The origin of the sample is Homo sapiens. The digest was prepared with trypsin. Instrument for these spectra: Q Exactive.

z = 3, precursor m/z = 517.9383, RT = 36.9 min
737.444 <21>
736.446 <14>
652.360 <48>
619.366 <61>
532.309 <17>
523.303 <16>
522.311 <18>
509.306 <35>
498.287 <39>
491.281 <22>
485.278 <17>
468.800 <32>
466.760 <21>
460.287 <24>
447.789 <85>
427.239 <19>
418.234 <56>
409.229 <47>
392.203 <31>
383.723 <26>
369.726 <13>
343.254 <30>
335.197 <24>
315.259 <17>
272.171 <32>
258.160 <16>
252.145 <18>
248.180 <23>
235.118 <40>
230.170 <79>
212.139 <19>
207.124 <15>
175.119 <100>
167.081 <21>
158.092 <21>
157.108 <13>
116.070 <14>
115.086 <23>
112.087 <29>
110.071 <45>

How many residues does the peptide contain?
Residue count: 11.

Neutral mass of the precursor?
The neutral mass is 1550.793 Da, from (m/z − 1.00728) × 3.

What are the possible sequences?
[TMT6plex]-ERPGPS[Phospho]PLPHR - 99%

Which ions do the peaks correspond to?
y1+ 175.12
y3+ 409.23
y4+ 522.31
y5+ 619.37
b2++ 258.16
b4++ 335.20
b5++ 383.72
y1-H2O+ 157.11
y1-NH3+ 158.09
y3-NH3+ 392.20
b2-NH3+ 498.29
b4-NH3+ 652.36
b6-H3PO4++ 418.23
b7-H3PO4++ 466.76
b8-H3PO4++ 523.30
precursor-H3PO4+++ 485.28
int PH-CO 207.12
int PH 235.12
imm H 110.07
imm R-NH3 112.09
cleaved tag 230.17

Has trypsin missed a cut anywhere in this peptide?
Zero.

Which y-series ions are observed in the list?
y1, y3, y4 and y5.